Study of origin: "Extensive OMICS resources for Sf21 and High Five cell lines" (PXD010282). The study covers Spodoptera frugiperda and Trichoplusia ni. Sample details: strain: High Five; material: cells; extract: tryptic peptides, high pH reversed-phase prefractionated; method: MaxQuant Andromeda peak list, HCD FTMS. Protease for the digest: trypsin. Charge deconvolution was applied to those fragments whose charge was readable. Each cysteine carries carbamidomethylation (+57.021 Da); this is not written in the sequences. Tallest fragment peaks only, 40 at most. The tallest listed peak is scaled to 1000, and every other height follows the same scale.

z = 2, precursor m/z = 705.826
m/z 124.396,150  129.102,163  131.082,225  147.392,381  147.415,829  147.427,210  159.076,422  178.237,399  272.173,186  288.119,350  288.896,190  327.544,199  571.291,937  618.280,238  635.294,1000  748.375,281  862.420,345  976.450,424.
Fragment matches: 635.294: y5; 571.291: y5-CH4SO; 159.076: b2; 288.119: b3; 862.420: y7; 748.375: y6; 618.280: y10-NH3^2+; 131.082: a2
Likeliest peptide: SAEFNNIGM(+15.99)QQR (99%)
Formula: C57H91N19O21S | Theoretical neutral mass: 1409.6358 Da | Share of listed intensity explained: 55% | Backbone bonds with an ion: 5 of 11 | Measured neutral mass: 1409.637 Da | Order taken from the database: S1-A2, F4-N5, G8-R12